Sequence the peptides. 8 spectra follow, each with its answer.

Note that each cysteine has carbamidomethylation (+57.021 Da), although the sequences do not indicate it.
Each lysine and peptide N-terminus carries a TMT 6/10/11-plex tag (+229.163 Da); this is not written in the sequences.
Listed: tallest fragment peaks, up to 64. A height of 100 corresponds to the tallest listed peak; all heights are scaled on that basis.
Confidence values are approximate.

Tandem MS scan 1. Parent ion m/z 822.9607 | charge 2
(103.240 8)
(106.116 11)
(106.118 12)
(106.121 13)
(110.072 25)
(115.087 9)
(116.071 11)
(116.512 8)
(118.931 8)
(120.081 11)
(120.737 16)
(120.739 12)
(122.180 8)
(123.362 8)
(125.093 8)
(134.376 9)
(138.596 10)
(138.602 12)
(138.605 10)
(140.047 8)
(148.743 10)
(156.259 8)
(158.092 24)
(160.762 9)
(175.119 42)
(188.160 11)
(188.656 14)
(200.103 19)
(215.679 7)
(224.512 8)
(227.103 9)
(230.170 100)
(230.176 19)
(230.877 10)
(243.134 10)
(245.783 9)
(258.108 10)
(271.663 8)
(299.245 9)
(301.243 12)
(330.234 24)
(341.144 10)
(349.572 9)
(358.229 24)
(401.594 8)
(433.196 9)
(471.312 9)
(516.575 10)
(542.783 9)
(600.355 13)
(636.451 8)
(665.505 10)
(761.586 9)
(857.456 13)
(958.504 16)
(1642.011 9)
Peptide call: QLEQETIAQISR
Match confidence: confident, 99%
Lower-ranked matches: none found
Molecular formula: C67[13C]4H122N19[15N]O24; Calculated monoisotopic mass: 1643.9045 Da; Error: +1.4 ppm; Intensity explained: 35%; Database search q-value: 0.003; Precursor neutral mass: 1643.907 Da; Order not fixed by the main ion series: Q4-E5, I7-S11
Peak annotations: 158.092 y1-NH3 | 175.119 y1 | 230.170 cleaved tag | 330.234 a1 | 358.229 b1 | 471.312 b2 | 600.355 b3 | 857.456 b5 | 958.504 b6

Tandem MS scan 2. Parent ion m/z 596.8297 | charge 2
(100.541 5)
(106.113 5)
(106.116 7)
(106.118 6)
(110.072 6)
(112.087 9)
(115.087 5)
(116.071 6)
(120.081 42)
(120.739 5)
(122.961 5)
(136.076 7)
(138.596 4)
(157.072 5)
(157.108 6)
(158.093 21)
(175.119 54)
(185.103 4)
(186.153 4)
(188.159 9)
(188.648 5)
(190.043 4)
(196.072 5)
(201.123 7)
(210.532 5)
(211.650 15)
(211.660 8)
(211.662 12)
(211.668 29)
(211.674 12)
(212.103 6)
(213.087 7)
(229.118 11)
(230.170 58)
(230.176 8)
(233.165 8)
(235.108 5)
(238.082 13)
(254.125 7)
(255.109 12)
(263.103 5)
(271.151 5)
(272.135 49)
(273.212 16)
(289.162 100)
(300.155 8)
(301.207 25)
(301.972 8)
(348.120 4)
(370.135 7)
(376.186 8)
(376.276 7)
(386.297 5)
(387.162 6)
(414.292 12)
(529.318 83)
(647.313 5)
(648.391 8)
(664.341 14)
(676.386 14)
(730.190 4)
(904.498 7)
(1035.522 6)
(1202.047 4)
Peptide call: ALDFLDNR
Match confidence: confident, 99%
Lower-ranked matches: none found
Molecular formula: C50[13C]4H86N13[15N]O16; Calculated monoisotopic mass: 1191.6451 Da; Error: -0.2 ppm; Intensity explained: 67%; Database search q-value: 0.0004; Precursor neutral mass: 1191.645 Da; Order not fixed by the main ion series: L5-D6
Peak annotations: 112.087 imm R-NH3 | 120.081 imm F | 157.108 y1-H2O | 158.093 y1-NH3 | 175.119 y1 | 201.123 internal LD-CO | 229.118 internal LD | 230.170 cleaved tag | 235.108 internal DF-CO | 263.103 internal DF | 271.151 y2-H2O | 272.135 y2-NH3 | 273.212 a1 | 289.162 y2 | 301.207 b1 | 376.186 internal LDF | 386.297 a2 | 387.162 y3-NH3 | 414.292 b2 | 529.318 b3 | 647.313 y5-NH3 | 648.391 a4 | 664.341 y5 | 676.386 b4 | 904.498 b6

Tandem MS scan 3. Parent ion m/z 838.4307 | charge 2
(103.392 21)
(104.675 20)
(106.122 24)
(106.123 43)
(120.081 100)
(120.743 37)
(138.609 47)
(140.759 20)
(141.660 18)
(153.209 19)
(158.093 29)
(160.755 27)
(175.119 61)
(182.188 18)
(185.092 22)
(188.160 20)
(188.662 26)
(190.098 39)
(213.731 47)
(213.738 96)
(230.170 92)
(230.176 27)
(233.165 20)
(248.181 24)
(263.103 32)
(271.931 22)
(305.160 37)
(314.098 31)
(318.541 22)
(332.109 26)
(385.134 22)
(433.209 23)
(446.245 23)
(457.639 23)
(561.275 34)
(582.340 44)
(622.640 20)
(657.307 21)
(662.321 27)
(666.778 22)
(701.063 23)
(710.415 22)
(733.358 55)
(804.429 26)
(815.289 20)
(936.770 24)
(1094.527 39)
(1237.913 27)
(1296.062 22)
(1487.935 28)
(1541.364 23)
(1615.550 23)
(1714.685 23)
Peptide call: TDDTAVFDLFFR
Match confidence: confident, 99%
Lower-ranked matches: none found
Molecular formula: C75[13C]4H115N16[15N]O23; Calculated monoisotopic mass: 1674.8456 Da; Error: +0.7 ppm; Intensity explained: 37%; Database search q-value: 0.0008; Precursor neutral mass: 1674.847 Da; Order not fixed by the main ion series: T1-D2, V6-D8, L9-F11
Peak annotations: 120.081 imm F | 158.093 y1-NH3 | 175.119 y1 | 230.170 cleaved tag | 305.160 y2-NH3 | 314.098 internal DDT-H2O | 332.109 internal DDT | 433.209 internal AVFD | 446.245 b2 | 561.275 b3 | 582.340 y4 | 662.321 b4 | 733.358 b5 | 1094.527 b8

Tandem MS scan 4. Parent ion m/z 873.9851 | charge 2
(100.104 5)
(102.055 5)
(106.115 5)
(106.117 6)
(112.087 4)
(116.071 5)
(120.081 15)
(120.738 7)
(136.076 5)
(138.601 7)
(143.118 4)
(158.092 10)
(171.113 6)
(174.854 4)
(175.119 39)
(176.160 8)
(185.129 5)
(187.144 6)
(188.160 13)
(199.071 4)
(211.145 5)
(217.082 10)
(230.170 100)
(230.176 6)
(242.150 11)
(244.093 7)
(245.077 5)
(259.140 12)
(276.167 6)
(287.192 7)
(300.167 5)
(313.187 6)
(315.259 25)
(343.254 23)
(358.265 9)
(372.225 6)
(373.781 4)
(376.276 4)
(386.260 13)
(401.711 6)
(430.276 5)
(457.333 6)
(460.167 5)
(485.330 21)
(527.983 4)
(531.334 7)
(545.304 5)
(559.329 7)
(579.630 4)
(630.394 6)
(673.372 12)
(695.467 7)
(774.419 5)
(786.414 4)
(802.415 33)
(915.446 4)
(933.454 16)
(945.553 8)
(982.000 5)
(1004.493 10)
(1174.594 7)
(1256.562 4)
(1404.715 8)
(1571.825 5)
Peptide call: LSENEMALGALLTR
Match confidence: confident, 99%
Lower-ranked matches: none found
Molecular formula: C72[13C]4H132N19[15N]O24S; Calculated monoisotopic mass: 1745.9549 Da; Error: +0.5 ppm; Intensity explained: 59%; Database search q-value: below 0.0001; Precursor neutral mass: 1745.956 Da; Order not fixed by the main ion series: S2-E3, A10-L12
Peak annotations: 102.055 imm E | 112.087 imm R-NH3 | 158.092 y1-NH3 | 175.119 y1 | 230.170 cleaved tag | 242.150 internal ALG | 259.140 y2-NH3 | 276.167 y2 | 313.187 internal ALGA | 315.259 a1 | 343.254 b1 | 372.225 y3-NH3 | 460.167 internal SENE | 531.334 a3 | 559.329 b3 | 630.394 y6 | 673.372 b4 | 774.419 a5 | 802.415 b5 | 915.446 b6-H2O | 933.454 b6 | 945.553 y9 | 1004.493 b7 | 1174.594 b9 | 1404.715 y13

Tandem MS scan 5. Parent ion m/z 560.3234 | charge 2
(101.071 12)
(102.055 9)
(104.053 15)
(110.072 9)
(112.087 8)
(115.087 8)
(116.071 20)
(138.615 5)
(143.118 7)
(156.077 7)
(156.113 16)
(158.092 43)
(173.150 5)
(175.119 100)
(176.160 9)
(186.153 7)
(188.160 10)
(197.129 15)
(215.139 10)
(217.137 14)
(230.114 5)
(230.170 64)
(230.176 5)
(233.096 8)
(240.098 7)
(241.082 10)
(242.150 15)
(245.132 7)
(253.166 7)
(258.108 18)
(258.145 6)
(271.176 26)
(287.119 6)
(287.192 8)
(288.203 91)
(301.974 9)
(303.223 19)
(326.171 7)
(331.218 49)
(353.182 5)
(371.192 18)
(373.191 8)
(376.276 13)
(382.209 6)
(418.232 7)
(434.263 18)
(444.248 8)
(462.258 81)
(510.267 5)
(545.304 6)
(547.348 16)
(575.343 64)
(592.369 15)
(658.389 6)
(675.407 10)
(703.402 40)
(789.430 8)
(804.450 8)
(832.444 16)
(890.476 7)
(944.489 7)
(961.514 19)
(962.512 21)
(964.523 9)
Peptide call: TMLQEIR
Match confidence: confident, 99%
Lower-ranked matches: none found
Molecular formula: C45[13C]4H87N12[15N]O14S; Calculated monoisotopic mass: 1118.6321 Da; Error: +0.2 ppm; Intensity explained: 73%; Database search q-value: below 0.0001; Precursor neutral mass: 1118.632 Da; Order not fixed by the main ion series: none
Peak annotations: 101.071 imm Q | 102.055 imm E | 104.053 imm M | 112.087 imm R-NH3 | 158.092 y1-NH3 | 175.119 y1 | 217.137 internal ML-CO | 230.114 internal QE-CO | 230.170 cleaved tag | 240.098 internal QE-H2O | 242.150 internal LQ | 245.132 internal ML | 258.108 internal QE | 271.176 y2-NH3 | 288.203 y2 | 303.223 a1 | 331.218 b1 | 353.182 internal LQE-H2O | 371.192 internal LQE | 373.191 internal MLQ | 434.263 a2 | 444.248 b2-H2O | 462.258 b2 | 545.304 y4 | 547.348 a3 | 575.343 b3 | 658.389 y5 | 675.407 a4 | 703.402 b4 | 789.430 y6 | 804.450 a5 | 832.444 b5

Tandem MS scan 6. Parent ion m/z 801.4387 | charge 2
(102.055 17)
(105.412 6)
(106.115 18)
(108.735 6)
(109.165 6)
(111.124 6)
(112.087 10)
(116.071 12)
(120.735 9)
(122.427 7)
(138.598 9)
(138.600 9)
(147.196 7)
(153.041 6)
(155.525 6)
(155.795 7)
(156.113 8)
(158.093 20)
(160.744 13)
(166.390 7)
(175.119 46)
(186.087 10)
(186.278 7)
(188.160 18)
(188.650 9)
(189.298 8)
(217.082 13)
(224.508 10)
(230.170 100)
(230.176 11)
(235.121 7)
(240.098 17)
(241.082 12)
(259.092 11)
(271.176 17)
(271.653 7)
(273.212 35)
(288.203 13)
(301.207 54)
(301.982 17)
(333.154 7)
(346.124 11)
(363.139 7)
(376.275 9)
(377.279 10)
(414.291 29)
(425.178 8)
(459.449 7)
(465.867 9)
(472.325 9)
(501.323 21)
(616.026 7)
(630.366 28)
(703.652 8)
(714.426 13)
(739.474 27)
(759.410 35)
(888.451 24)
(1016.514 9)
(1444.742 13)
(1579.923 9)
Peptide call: AISEEEQNAIIR
Match confidence: confident, 99%
Lower-ranked matches: none found
Molecular formula: C65[13C]4H117N18[15N]O24; Calculated monoisotopic mass: 1600.8623 Da; Error: +0.3 ppm; Intensity explained: 54%; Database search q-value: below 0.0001; Precursor neutral mass: 1600.863 Da; Order not fixed by the main ion series: A9-I10
Peak annotations: 102.055 imm E | 112.087 imm R-NH3 | 158.093 y1-NH3 | 175.119 y1 | 230.170 cleaved tag | 271.176 y2-NH3 | 273.212 a1 | 288.203 y2 | 301.207 b1 | 346.124 internal SEE | 414.291 b2 | 472.325 y4 | 501.323 b3 | 630.366 b4 | 714.426 y6 | 759.410 b5 | 888.451 b6 | 1016.514 b7

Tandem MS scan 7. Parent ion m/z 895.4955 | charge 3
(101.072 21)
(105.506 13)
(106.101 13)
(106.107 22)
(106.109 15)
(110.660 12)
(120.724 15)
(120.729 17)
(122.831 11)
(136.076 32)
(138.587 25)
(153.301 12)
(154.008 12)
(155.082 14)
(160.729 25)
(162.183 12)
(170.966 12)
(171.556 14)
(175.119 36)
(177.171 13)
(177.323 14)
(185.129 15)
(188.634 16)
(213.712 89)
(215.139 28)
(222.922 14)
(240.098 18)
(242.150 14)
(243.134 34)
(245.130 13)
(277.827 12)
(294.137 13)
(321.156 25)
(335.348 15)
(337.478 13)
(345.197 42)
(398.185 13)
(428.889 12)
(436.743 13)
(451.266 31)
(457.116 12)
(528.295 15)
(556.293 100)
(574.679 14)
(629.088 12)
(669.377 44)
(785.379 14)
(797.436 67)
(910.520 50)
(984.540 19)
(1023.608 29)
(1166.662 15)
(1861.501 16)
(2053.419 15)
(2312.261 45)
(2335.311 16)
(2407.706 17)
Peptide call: DPNIQLLIEIEQALVEADLYR
Match confidence: fairly confident, 90%
Lower-ranked matches: none found
Molecular formula: C118[13C]4H199N28[15N]O38; Calculated monoisotopic mass: 2683.4635 Da; Error: +0.4 ppm; Intensity explained: 38%; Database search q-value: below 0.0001; Precursor neutral mass: 2683.465 Da; Order not fixed by the main ion series: P2-N3, I8-D18, L19-Y20
Peak annotations: 101.072 imm Q | 136.076 imm Y | 175.119 y1 | 321.156 y2-NH3 | 345.197 b1 | 451.266 y3 | 528.295 a3 | 556.293 b3 | 669.377 b4 | 797.436 b5 | 910.520 b6 | 1023.608 b7

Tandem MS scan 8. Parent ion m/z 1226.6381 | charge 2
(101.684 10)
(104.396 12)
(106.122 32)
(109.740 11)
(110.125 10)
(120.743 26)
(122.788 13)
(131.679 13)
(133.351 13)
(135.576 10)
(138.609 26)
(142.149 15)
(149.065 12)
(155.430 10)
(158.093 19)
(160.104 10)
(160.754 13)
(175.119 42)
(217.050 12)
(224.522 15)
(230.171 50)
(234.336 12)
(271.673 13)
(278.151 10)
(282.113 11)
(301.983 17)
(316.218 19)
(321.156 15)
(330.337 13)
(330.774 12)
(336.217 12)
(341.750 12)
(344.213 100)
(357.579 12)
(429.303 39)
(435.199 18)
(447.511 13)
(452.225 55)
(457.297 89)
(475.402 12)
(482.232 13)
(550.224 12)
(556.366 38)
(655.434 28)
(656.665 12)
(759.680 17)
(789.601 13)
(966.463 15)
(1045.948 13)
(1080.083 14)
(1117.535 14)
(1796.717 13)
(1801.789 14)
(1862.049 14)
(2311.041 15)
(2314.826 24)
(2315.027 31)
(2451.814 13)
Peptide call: NLVVLDLFNNDATQVDNYR
Match confidence: fairly confident, 90%
Lower-ranked matches: none found
Molecular formula: C105[13C]4H171N28[15N]O35; Calculated monoisotopic mass: 2451.2597 Da; Error: +0.8 ppm; Intensity explained: 46%; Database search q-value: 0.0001; Precursor neutral mass: 2451.262 Da; Order not fixed by the main ion series: L5-D11, A12-D16, N17-Y18
Peak annotations: 158.093 y1-NH3 | 175.119 y1 | 230.171 cleaved tag | 316.218 a1 | 321.156 y2-NH3 | 344.213 b1 | 429.303 a2 | 435.199 y3-NH3 | 452.225 y3 | 457.297 b2 | 550.224 y4-NH3 | 556.366 b3 | 655.434 b4 | 966.463 y8

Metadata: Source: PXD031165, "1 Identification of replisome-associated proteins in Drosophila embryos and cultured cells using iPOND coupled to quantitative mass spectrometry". Species: Drosophila melanogaster. EdU pulse (about 10 min) or thymidine chase (30 min), formaldehyde fixation, click biotinylation, streptavidin capture; trypsin digestion, TMT10plex labelling, MudPIT LC-MS/MS on Exploris 480 (embryos) or Q Exactive HF (S2 cells), Proteome Discoverer search results. The sample: material: whole embryos; time: 3-5 h after egg laying (post-MZT); extract: iPOND streptavidin pull-down of EdU-labelled nascent chromatin; multiplexed conditions: EdU pulse and thymidine chase replicates. The digestion used trypsin. The method of fragmentation was HCD.